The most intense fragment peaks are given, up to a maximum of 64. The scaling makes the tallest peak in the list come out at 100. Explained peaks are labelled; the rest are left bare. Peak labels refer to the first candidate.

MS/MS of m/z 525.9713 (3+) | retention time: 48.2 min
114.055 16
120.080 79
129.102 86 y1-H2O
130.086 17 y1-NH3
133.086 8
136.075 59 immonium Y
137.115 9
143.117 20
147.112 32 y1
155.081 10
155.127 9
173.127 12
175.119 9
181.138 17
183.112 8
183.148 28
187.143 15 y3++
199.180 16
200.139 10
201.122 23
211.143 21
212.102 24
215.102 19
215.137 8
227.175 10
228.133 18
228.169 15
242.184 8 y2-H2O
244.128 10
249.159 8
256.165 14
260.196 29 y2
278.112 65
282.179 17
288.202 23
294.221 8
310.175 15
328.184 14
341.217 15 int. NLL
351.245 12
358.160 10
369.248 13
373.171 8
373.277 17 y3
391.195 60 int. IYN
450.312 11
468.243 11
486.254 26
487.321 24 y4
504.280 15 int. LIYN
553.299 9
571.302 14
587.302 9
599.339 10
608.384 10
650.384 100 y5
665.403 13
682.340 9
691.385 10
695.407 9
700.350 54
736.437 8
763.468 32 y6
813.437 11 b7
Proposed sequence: [Carbamyl]-ATLKDQLIYNLLK
Estimated confidence: 90%
Close rivals: n/a
Modified residues: carbamylation on the N-terminus
Chemical formula: C72H122N18O21
Precursor error: -7.0 ppm
Bonds covered: 6 of 12
Taxon: Homo sapiens
Order taken from the database: A1-L7

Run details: Organism: Homo sapiens. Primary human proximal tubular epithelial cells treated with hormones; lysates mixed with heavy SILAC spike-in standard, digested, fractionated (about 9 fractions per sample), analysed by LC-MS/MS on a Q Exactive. Conditions of this sample: material: primary proximal tubular epithelial cells; method: SILAC spike-in (heavy reference), Q Exactive. Which fragmentation method? HCD.